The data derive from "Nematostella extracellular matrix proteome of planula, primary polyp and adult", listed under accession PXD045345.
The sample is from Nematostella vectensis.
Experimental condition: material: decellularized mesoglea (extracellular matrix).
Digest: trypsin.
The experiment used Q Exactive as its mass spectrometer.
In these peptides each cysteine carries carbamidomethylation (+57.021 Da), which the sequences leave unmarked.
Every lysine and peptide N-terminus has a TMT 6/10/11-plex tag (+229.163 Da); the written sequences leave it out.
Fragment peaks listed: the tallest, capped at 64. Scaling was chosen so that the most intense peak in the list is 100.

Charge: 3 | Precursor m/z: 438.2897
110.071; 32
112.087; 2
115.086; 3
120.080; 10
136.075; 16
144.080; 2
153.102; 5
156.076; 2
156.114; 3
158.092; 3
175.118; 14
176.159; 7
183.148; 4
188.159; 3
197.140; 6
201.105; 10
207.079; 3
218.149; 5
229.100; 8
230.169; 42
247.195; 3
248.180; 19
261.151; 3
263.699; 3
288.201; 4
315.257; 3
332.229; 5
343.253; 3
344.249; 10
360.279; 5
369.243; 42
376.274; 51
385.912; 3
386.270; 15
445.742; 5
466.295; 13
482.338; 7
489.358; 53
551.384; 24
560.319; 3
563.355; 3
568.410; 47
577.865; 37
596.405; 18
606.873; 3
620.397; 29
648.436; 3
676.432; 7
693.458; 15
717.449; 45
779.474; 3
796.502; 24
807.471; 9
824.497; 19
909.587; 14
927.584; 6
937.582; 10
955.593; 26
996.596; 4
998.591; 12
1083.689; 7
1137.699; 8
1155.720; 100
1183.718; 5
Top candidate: RPLPMLK
Estimated confidence: near certain, 99%
Competing matches: none
Molecular formula: C55[13C]8H111N13[15N]2O12S
Error: +0.5 ppm
Explained intensity: 46%
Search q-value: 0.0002
Source protein: GP-PDE domain-containing protein (NEMVEDRAFT_v1g239570, A7RNE3)
Protein positions: 137-143
Order taken from the database: P2-L3
Identified fragments: 376.274 y1, 489.358 y2, 620.397 y3, 717.449 y4, 927.584 y6, 386.270 b1, 596.405 b3, 693.458 b4, 824.497 b5, 937.582 b6, 466.295 b2-NH3, 676.432 b4-NH3, 807.471 b5-NH3, 568.410 a3, 796.502 a5, 909.587 a6, 112.087 imm R-NH3, 230.169 intact tag